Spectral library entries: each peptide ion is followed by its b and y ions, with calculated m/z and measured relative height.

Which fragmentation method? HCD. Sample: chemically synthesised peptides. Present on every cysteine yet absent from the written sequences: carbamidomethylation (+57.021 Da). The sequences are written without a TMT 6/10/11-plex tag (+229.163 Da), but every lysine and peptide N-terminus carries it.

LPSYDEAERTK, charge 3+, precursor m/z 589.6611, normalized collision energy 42
317.216 160 y(3)++
343.254 759 b(1)+
376.276 310 y(1)+
381.737 30 y(4)++
417.256 230 y(5)++
440.307 20 b(2)+
477.323 340 y(2)+
481.777 549 y(6)++
527.339 200 b(3)+
539.291 30 y(7)++
620.822 50 y(8)++
633.424 30 y(3)+
664.338 70 y(9)++
690.402 80 b(4)+
696.354 10 b(10)++
712.865 999 y(10)++
762.467 20 y(4)+
805.429 549 b(5)+
833.504 30 y(5)+
934.472 90 b(6)+
962.547 40 y(6)+
1005.509 40 b(7)+
1077.574 30 y(7)+
1134.552 30 b(8)+
1240.637 30 y(8)+
1327.669 50 y(9)+
1424.722 50 y(10)+

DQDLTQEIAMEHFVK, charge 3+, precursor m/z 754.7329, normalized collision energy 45
345.197 190 b(1)+
376.276 519 y(1)+
380.239 30 y(4)++
473.256 120 b(2)+
475.344 400 y(2)+
588.283 999 b(3)+
602.341 10 y(8)++
622.413 340 y(3)+
701.367 400 b(4)+
759.471 70 y(4)+
802.414 260 b(5)+
888.514 20 y(5)+
930.473 190 b(6)+
1019.555 10 y(6)+
1059.516 260 b(7)+
1090.592 20 y(7)+
1172.600 40 b(8)+
1243.637 30 b(9)+

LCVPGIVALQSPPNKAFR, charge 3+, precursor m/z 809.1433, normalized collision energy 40
175.119 370 y(1)+
322.187 40 y(2)+
343.254 539 b(1)+
393.224 50 y(3)+
481.293 80 y(6)++
503.285 829 b(2)+
529.819 400 y(7)++
573.335 130 y(8)++
602.353 919 b(3)+
637.364 50 y(9)++
693.906 70 y(10)++
699.406 40 b(4)+
729.425 80 y(11)++
750.482 60 y(4)+
756.428 999 b(5)+
778.959 40 y(12)++
835.501 30 y(13)++
864.525 60 y(5)+
869.512 899 b(6)+
912.538 100 y(15)++
961.578 260 y(6)+
968.580 330 b(7)+
1039.617 340 b(8)+
1058.631 759 y(7)+
1145.663 470 y(8)+
1152.701 120 b(9)+
1273.721 250 y(9)+
1386.806 160 y(10)+
1457.843 170 y(11)+
1556.911 70 y(12)+
1669.995 40 y(13)+
1824.069 70 y(15)+

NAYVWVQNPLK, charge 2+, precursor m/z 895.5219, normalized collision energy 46
344.213 769 b(1)+
376.276 380 y(1)+
415.250 939 b(2)+
489.360 80 y(2)+
578.314 999 b(3)+
586.413 270 y(3)+
677.382 509 b(4)+
700.456 50 y(4)+
828.514 20 y(5)+
863.461 130 b(5)+
962.530 30 b(6)+
1090.588 10 b(7)+

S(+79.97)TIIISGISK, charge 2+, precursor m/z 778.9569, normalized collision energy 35
376.276 849 y(1)+
397.169 280 b(1)+
463.308 509 y(2)+
498.216 30 b(2)+
576.392 150 y(3)+
611.300 160 b(3)+
633.413 360 y(4)+
720.445 999 y(5)+
724.384 270 b(4)+
833.529 639 y(6)+
837.468 140 b(5)+
946.613 360 y(7)+
1059.698 140 y(8)+
1094.606 50 b(8)+
1160.745 170 y(9)+
1181.638 100 b(9)+

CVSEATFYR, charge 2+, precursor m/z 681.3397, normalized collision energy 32
175.119 999 y(1)+
338.182 90 y(2)+
390.201 709 b(1)+
485.251 70 y(3)+
489.269 340 b(2)+
576.301 220 b(3)+
657.336 400 y(5)+
705.344 589 b(4)+
776.381 420 b(5)+
873.410 529 y(7)+
877.429 809 b(6)+
972.479 460 y(8)+
1024.497 410 b(7)+

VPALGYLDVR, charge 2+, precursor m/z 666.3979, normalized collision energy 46
175.119 490 y(1)+
274.187 999 y(2)+
329.239 290 b(1)+
426.291 30 b(2)+
497.328 90 b(3)+
610.413 30 b(4)+
667.434 100 b(5)+
722.383 30 y(6)+
830.497 20 b(6)+
835.467 20 y(7)+
906.504 20 y(8)+
1003.557 90 y(9)+